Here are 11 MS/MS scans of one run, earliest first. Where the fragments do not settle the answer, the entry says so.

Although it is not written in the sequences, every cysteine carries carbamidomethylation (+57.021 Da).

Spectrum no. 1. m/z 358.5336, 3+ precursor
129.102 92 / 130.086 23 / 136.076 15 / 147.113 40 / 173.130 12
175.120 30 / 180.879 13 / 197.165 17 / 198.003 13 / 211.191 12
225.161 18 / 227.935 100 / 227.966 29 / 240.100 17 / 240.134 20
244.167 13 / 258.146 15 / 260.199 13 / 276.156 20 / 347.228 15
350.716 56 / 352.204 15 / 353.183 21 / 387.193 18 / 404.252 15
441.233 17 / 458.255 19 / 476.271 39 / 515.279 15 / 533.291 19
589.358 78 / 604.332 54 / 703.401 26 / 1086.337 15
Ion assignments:
129.102 → y1-H2O
130.086 → y1-NH3
147.113 → y1
240.100 → b2-H2O
258.146 → y2-H2O
276.156 → y2
352.204 → y6^2+
353.183 → b3-H2O
404.252 → y3
515.279 → y4-H2O
533.291 → y4
604.332 → y5
703.401 → y6
Interpretation: QEIVAEKEK - 99%
Elemental formula: C46H80N12O17
Calculated monoisotopic mass: 1072.5764 Da
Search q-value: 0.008
Observed mass: 1072.579 Da

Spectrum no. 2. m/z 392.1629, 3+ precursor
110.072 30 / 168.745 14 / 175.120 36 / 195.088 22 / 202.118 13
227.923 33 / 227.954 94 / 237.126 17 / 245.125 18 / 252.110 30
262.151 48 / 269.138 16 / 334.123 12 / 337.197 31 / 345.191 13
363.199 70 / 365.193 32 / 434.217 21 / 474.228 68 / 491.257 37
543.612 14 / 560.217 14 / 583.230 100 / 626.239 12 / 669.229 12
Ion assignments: nothing assigned
Interpretation: no reliable match
Observed mass: 1173.467 Da

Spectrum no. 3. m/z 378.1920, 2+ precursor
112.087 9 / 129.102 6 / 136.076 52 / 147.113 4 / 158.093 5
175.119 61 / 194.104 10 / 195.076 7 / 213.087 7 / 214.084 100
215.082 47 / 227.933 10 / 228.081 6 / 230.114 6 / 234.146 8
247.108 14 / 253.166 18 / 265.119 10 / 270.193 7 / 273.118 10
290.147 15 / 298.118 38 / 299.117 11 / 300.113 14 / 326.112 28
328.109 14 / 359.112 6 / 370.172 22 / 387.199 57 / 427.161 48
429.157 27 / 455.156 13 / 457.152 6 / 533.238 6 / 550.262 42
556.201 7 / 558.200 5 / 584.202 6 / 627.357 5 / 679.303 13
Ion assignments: nothing assigned
Interpretation: unidentified
Observed mass: 754.369 Da

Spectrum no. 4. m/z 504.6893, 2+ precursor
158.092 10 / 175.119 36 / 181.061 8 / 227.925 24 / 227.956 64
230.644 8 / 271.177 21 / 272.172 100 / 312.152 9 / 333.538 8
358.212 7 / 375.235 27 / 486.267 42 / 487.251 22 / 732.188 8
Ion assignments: nothing assigned
Interpretation: none found
Observed mass: 1007.364 Da

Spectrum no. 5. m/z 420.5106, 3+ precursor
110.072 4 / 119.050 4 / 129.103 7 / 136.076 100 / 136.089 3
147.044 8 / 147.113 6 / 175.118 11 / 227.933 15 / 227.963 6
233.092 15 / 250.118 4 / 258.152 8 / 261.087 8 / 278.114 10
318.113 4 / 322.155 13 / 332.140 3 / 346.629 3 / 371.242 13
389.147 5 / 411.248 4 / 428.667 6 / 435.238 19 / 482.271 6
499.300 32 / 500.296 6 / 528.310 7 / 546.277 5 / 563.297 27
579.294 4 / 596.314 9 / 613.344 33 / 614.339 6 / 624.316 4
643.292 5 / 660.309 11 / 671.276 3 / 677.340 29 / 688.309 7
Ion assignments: nothing assigned
Interpretation: unknown
Observed mass: 1258.510 Da

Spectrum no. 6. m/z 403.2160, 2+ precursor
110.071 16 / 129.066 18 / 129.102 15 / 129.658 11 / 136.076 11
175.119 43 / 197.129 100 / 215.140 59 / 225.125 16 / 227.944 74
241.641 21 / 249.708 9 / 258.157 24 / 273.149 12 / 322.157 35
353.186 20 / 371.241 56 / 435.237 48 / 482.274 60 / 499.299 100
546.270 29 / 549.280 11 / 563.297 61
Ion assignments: nothing assigned
Interpretation: unidentified
Observed mass: 804.417 Da

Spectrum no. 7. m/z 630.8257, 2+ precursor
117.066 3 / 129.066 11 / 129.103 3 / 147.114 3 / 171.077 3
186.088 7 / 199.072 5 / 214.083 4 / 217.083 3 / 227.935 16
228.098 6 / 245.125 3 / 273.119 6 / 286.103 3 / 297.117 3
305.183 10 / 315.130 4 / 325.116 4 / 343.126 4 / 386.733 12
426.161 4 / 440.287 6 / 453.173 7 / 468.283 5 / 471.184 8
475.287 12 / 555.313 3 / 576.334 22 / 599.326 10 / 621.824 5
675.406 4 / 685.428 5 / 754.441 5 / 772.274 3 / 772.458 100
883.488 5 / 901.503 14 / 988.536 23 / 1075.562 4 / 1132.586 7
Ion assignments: nothing assigned
Interpretation: no confident match
Observed mass: 1259.637 Da

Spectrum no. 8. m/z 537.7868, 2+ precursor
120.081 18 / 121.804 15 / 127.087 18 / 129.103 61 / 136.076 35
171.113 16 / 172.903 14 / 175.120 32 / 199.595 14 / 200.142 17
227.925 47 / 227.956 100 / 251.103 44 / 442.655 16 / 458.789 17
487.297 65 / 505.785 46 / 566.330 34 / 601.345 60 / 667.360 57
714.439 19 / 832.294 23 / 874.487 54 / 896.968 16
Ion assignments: nothing assigned
Interpretation: no confident match
Observed mass: 1073.559 Da

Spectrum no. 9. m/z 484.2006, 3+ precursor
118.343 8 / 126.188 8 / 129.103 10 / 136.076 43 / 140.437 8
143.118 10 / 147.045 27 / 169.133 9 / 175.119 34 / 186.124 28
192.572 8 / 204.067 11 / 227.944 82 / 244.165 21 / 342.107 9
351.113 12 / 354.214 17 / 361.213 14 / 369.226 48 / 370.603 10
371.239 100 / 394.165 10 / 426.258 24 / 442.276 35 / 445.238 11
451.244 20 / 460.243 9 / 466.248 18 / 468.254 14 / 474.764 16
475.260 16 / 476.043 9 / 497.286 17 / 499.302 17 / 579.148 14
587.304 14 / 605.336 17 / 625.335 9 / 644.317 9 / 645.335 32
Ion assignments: nothing assigned
Interpretation: unknown
Observed mass: 1449.580 Da

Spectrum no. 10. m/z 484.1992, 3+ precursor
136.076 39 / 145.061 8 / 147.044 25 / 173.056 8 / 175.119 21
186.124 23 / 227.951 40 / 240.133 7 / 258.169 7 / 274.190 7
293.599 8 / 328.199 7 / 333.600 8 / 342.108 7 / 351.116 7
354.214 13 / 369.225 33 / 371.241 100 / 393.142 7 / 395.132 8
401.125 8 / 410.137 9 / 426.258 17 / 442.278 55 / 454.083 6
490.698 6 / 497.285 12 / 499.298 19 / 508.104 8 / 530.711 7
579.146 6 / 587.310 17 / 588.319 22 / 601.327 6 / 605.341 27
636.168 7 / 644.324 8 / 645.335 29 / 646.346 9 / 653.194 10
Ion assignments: nothing assigned
Interpretation: no peptide assigned
Observed mass: 1449.576 Da

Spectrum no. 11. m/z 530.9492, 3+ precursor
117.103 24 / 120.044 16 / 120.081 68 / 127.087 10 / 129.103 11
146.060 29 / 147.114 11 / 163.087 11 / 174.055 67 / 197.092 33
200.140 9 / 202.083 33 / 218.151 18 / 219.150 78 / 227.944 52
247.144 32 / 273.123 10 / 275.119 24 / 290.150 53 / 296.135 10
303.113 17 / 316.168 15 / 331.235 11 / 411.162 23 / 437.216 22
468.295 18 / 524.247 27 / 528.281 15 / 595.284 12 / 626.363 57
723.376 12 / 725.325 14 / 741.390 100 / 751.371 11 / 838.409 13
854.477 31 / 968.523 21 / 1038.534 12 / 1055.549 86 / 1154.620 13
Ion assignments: nothing assigned
Interpretation: not identified
Observed mass: 1589.826 Da
A peptide near this m/z would explain some peaks: VWFVSNIDGTHIAK [z=3] - y1 147.114, y2 218.151, y3 331.235, y4 468.295, y6 626.363, y7 741.390, y8 854.477, y10 1055.549, y11 1154.620

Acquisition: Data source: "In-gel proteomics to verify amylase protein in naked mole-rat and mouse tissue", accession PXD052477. The study covers Mus musculus and Heterocephalus glaber. Conditions of this sample: extract: in-gel tryptic digest. Digested with trypsin. MS/MS on Orbitrap Exploris 480, fragmentation by HCD.